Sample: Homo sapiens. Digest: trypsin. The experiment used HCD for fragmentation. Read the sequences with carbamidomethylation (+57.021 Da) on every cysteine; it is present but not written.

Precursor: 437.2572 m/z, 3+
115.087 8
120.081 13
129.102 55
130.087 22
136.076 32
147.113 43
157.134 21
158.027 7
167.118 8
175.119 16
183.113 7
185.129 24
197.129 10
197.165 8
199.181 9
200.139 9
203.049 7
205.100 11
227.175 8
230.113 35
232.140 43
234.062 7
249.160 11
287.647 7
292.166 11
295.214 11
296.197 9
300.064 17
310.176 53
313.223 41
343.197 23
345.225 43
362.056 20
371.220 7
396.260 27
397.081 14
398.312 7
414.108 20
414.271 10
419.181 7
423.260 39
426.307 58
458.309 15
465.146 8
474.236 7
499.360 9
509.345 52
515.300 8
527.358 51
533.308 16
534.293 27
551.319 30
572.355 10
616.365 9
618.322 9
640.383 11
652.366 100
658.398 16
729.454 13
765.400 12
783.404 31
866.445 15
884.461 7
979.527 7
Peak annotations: 147.11 [y1]; 310.18 [y2]; 423.26 [y3]; 551.32 [y4]; 652.37 [y5]; 783.40 [y6]; 884.46 [y7]; 200.14 [b2]; 313.22 [b3]; 426.31 [b4]; 527.36 [b5]; 658.40 [b6]; 129.10 [y1-H2O]; 130.09 [y1-NH3]; 292.17 [y2-H2O]; 533.31 [y4-H2O]; 534.29 [y4-NH3]; 765.40 [y6-H2O]; 866.45 [y7-H2O]; 979.53 [y8-H2O]; 183.11 [b2-NH3]; 295.21 [b3-H2O]; 296.20 [b3-NH3]; 509.35 [b5-H2O]; 640.38 [b6-H2O]; 371.22 [b7-H2O²⁺]; 398.31 [a4]; 499.36 [a5]; 157.13 [int AI-CO]; 185.13 [int AI]; 199.18 [int IL-CO]; 227.18 [int IL]; 230.11 [int TQ]; 343.20 [int TQL]; 474.24 [int MTQL]; 136.08 [Y immonium]
Best hit: KAILTMTQLYK [0.99]
PTMs: none; Calculated monoisotopic mass: 1308.7475 Da; Mass error: +1.7 ppm; Bonds covered: 9 of 10; Protein match: Symplekin (SYMPK, Q92797); Location: 128-138; Neutral mass: 1308.750 Da